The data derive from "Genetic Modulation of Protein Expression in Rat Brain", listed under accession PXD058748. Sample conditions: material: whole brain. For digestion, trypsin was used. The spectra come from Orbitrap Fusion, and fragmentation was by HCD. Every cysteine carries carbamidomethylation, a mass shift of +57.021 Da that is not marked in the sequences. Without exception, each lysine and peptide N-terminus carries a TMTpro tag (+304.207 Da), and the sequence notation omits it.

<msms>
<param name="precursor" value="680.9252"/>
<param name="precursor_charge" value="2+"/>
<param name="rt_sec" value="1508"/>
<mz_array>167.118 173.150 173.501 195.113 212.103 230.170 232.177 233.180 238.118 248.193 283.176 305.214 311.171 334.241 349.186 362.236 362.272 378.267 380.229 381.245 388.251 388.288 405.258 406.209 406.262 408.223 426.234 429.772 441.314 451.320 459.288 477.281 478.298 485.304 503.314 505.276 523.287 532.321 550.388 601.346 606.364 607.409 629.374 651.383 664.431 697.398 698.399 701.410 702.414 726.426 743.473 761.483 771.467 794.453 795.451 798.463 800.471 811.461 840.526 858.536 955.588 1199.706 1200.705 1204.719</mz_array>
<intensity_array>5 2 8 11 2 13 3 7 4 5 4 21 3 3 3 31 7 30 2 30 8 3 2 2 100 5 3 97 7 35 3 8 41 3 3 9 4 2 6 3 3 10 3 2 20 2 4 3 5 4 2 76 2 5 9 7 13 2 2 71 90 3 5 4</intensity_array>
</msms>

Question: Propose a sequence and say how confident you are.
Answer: {"TPPPGGVK": 0.99}

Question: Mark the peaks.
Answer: 406.262: b1 | 429.772: y6++ | 955.588: y7 | 761.483: y5 | 858.536: y6 | 478.298: y7++ | 451.320: y1 | 381.245: y5++ | 378.267: a1 | 305.214: whole tag | 664.431: y4 | 195.113: internal-PP | 607.409: y3 | 505.276: internal-PPPGGV | 550.388: y2 | 167.118: internal-PP-CO | 408.223: internal-PPGGV | 503.314: b2 | 311.171: internal-PGGV | 485.304: b2-H2O | 349.186: internal-PPPG | 406.209: internal-PPPGG | 212.103: internal-PGG | 811.461: b6

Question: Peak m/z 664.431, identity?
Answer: At m/z 664.431: y4, corresponding to the last 4 residues (GGVK), charge 1+.

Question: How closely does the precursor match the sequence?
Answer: The calculated m/z comes out at 680.9258, for an error of -0.9 ppm.

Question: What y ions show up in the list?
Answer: y1, y2, y3, y4, y5, y6 and y7.

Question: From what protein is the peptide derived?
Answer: Secretory carrier-associated membrane protein 1 (Scamp1, P56603), residues 45 to 52.